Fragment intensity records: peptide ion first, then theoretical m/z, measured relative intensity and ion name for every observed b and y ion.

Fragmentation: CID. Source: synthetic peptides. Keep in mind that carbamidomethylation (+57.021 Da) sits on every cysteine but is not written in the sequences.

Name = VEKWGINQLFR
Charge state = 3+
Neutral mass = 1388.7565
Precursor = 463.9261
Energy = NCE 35
161.597  1 (y2^2)
175.119  23 (y1)
179.110  1 (b3^2)
218.139  6 (y3^2)
229.118  170 (b2)
272.150  3 (b4^2)
282.169  18 (y4^2)
300.661  3 (b5^2)
322.187  267 (y2)
339.190  109 (y5^2)
357.203  58 (b6^2)
357.213  58 (b3)
395.732  17 (y6^2)
414.224  52 (b7^2)
424.243  17 (y7^2)
435.271  261 (y3)
478.253  39 (b8^2)
517.283  100 (y8^2)
534.795  35 (b9^2)
543.293  19 (b4)
563.330  163 (y4)
581.330  999 (y9^2)
600.314  29 (b5)
608.330  6 (b10^2)
645.851  859 (y10^2)
677.373  124 (y5)
713.398  112 (b6)
790.457  3 (y6)
827.441  27 (b7)
847.478  11 (y7)
955.500  10 (b8)
1033.558  23 (y8)
1068.584  1 (b9)
END

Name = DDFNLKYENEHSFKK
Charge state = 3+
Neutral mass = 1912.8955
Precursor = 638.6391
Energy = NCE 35
231.061  68 (b2)
275.208  40 (y2)
323.687  75 (y5^2)
367.179  13 (b6^2)
378.130  57 (b3)
388.208  37 (y6^2)
422.276  44 (y3)
445.230  122 (y7^2)
448.711  14 (b7^2)
492.173  154 (b4)
509.308  172 (y4)
513.232  67 (b8^2)
570.254  55 (b9^2)
591.283  147 (y9^2)
605.257  261 (b5)
634.775  8 (b10^2)
646.367  128 (y5)
655.330  166 (y10^2)
703.305  160 (b11^2)
711.872  273 (y11^2)
733.352  56 (b6)
746.821  126 (b12^2)
768.894  547 (y12^2)
775.410  81 (y6)
820.355  95 (b13^2)
842.428  353 (y13^2)
884.402  999 (b14^2)
889.453  60 (y7)
896.415  52 (b7)
1018.495  57 (y8)
1025.457  88 (b8)
1139.500  10 (b9)
1181.559  34 (y9)
1268.543  41 (b10)
1309.654  4 (y10)
1405.602  8 (b11)
1492.634  8 (b12)
1639.702  3 (b13)
END

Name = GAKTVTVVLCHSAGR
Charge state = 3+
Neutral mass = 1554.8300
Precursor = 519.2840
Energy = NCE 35
152.092  1 (y3^2)
175.119  31 (y1)
195.608  17 (y4^2)
229.142  28 (b5^2)
232.140  34 (y2)
257.161  86 (b3)
264.138  65 (y5^2)
279.666  5 (b6^2)
303.178  90 (y3)
329.200  27 (b7^2)
344.153  128 (y6^2)
358.208  137 (b4)
390.210  280 (y4)
400.695  183 (y7^2)
435.276  67 (b9^2)
450.229  150 (y8^2)
457.277  138 (b5)
499.764  145 (y9^2)
527.268  292 (y5)
550.287  447 (y10^2)
558.325  43 (b6)
583.821  82 (b11^2)
599.822  391 (y11^2)
627.337  82 (b12^2)
650.346  999 (y12^2)
657.393  154 (b7)
687.299  343 (y6)
691.366  43 (b14^2)
714.393  131 (y13^2)
756.461  161 (b8)
800.383  200 (y7)
869.545  61 (b9)
899.452  84 (y8)
998.520  13 (y9)
1029.576  26 (b10)
1099.568  24 (y10)
END

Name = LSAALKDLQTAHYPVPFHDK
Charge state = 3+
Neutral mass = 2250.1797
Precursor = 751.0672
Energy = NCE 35
262.140  50 (y2)
272.160  12 (b3)
322.164  8 (y5^2)
343.198  104 (b4)
350.205  1 (b7^2)
371.698  25 (y6^2)
399.199  34 (y3)
420.224  21 (y7^2)
456.282  79 (b5)
521.301  66 (b10^2)
546.267  72 (y4)
570.285  102 (y9^2)
584.377  59 (b6)
625.349  686 (b12^2)
643.320  370 (y5)
656.328  100 (y11^2)
699.404  191 (b7)
706.880  916 (b13^2)
720.357  192 (y12^2)
742.388  463 (y6)
776.899  290 (y13^2)
804.941  97 (b15^2)
812.488  62 (b8)
834.412  229 (y14^2)
839.441  999 (y7)
853.467  24 (b16^2)
898.460  171 (y15^2)
927.001  79 (b17^2)
940.546  106 (b9)
990.521  51 (y17^2)
1002.504  231 (y8)
1026.039  92 (y18^2)
1041.594  32 (b10)
1053.044  55 (b19^2)
1069.555  61 (y19^2)
1112.631  209 (b11)
1139.563  74 (y9)
1210.600  33 (y10)
1249.690  24 (b12)
1311.648  4 (y11)
1412.753  10 (b13)
1608.874  4 (b15)
1705.927  2 (b16)
END

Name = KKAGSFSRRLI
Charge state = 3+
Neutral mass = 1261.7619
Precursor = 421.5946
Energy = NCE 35
129.102  75 (b2^2)
132.102  9 (y1)
193.132  1 (b4^2)
201.147  3 (y3^2)
236.648  1 (b5^2)
245.186  3 (y2)
257.197  9 (b2)
279.198  5 (y4^2)
310.182  3 (b6^2)
328.234  3 (b3)
385.256  9 (b4)
396.248  10 (y6^2)
401.287  40 (y3)
431.748  3 (b8^2)
439.764  4 (y7^2)
468.275  52 (y8^2)
472.288  5 (b5)
503.793  518 (y9^2)
509.799  79 (b9^2)
557.388  12 (y4)
566.341  417 (b10^2)
567.841  999 (y10^2)
619.356  1 (b6)
644.420  2 (y5)
706.388  1 (b7)
791.489  1 (y6)
862.489  1 (b8)
935.542  1 (y8)
1006.579  1 (y9)
1018.590  1 (b9)
END

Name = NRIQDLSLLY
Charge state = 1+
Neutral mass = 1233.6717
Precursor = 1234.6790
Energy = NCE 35
384.235  16 (b3)
408.249  4 (y3)
495.281  28 (y4)
512.294  70 (b4)
608.365  4 (y5)
627.321  999 (b5)
723.392  45 (y6)
740.405  91 (b6)
827.437  37 (b7)
851.451  3 (y7)
940.521  123 (b8)
964.535  2 (y8)
1053.605  290 (b9)
1120.636  21 (y9)
END

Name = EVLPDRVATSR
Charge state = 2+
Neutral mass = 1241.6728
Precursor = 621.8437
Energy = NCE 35
175.119  13 (y1)
229.118  100 (b2)
262.151  21 (y2)
267.156  2 (y5^2)
342.202  17 (b3)
345.206  752 (y6^2)
363.199  32 (y3)
405.229  5 (b7^2)
434.236  124 (y4)
439.255  3 (b4)
440.748  5 (b8^2)
451.246  148 (y8^2)
507.788  120 (y9^2)
533.304  134 (y5)
554.282  27 (b5)
557.322  999 (y10^2)
689.405  41 (y6)
710.383  32 (b6)
804.432  4 (y7)
809.452  11 (b7)
880.489  31 (b8)
901.485  35 (y8)
981.536  24 (b9)
1014.569  5 (y9)
1068.568  103 (b10)
END

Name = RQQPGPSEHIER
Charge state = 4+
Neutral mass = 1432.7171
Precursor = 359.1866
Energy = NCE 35
143.087  4 (b2^2)
175.119  3 (y1)
185.440  1 (y4^3)
207.116  158 (b3^2)
209.126  7 (y3^2)
228.454  1 (y5^3)
255.643  116 (b4^2)
277.656  2 (y4^2)
284.154  343 (b5^2)
285.167  104 (b2)
289.815  120 (y7^3)
304.162  2 (y2)
308.823  8 (y8^3)
339.834  1 (b9^3)
341.174  433 (y9^3)
383.860  7 (y10^3)
385.693  27 (y6^2)
413.226  222 (b3)
417.246  3 (y3)
420.542  1 (b11^3)
434.220  999 (y7^2)
440.717  2 (b8^2)
462.730  80 (y8^2)
509.247  1 (b9^2)
511.257  591 (y9^2)
554.305  2 (y4)
565.789  1 (b10^2)
567.300  21 (b5)
639.315  1 (y11^2)
683.347  2 (y5)
751.385  1 (b7)
770.379  1 (y6)
867.432  1 (y7)
880.427  1 (b8)
924.453  1 (y8)
1017.486  1 (b9)
1021.506  1 (y9)
END

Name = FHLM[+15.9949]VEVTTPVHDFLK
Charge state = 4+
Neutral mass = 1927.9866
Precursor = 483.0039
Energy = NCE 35
143.071  1 (b2^2)
147.113  5 (y1)
204.136  2 (y3^2)
260.197  5 (y2)
273.131  47 (b4^2)
285.135  36 (b2)
285.829  8 (y7^3)
319.512  3 (y8^3)
322.665  136 (b5^2)
330.179  10 (y5^2)
353.194  49 (y9^3)
379.713  53 (y6^2)
386.217  189 (y10^3)
387.186  844 (b6^2)
398.219  36 (b3)
407.265  24 (y3)
428.240  217 (y7^2)
429.231  145 (y11^3)
436.720  433 (b7^2)
462.254  154 (y12^3)
469.908  97 (b12^3)
478.764  3 (y8^2)
487.244  1 (b8^2)
508.250  2 (b13^3)
511.266  26 (y13^3)
522.292  18 (y4)
529.287  632 (y9^2)
545.254  225 (b4)
548.960  43 (y14^3)
557.273  12 (b14^3)
578.822  999 (y10^2)
594.647  8 (y15^3)
594.968  8 (b15^3)
643.343  292 (y11^2)
644.323  268 (b5)
659.351  37 (y5)
692.877  61 (y12^2)
704.358  5 (b12^2)
758.420  11 (y6)
766.395  4 (y13^2)
773.365  156 (b6)
835.406  5 (b14^2)
855.472  42 (y7)
872.433  19 (b7)
891.466  1 (y15^2)
956.520  4 (y8)
973.481  2 (b8)
1057.568  2 (y9)
1074.529  1 (b9)
END

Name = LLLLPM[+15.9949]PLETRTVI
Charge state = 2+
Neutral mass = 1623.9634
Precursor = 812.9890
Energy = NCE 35
227.175  2 (b2)
340.259  211 (b3)
453.344  120 (b4)
464.777  3 (y8^2)
488.319  15 (y4)
538.294  11 (y9^2)
550.396  6 (b5)
586.821  580 (y10^2)
589.367  88 (y5)
643.363  254 (y11^2)
647.384  6 (b11^2)
697.432  110 (b6)
697.907  110 (b12^2)
699.905  89 (y12^2)
718.409  37 (y6)
747.442  471 (b13^2)
756.447  16 (y13^2)
794.484  15 (b7)
831.493  4 (y7)
907.569  21 (b8)
928.546  213 (y8)
1036.611  51 (b9)
1075.582  22 (y9)
1137.659  14 (b10)
1172.634  999 (y10)
1285.718  67 (y11)
1293.760  8 (b11)
1394.808  4 (b12)
1398.802  16 (y12)
END

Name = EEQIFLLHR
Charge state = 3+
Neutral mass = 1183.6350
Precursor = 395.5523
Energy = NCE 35
156.593  2 (y2^2)
175.119  8 (y1)
213.135  34 (y3^2)
259.092  4 (b2)
269.677  219 (y4^2)
312.178  22 (y2)
343.211  999 (y5^2)
387.151  37 (b3)
399.753  235 (y6^2)
425.262  32 (y3)
463.782  233 (y7^2)
500.235  5 (b4)
528.303  5 (y8^2)
538.346  47 (y4)
647.304  2 (b5)
685.414  7 (y5)
760.388  2 (b6)
873.472  1 (b7)
END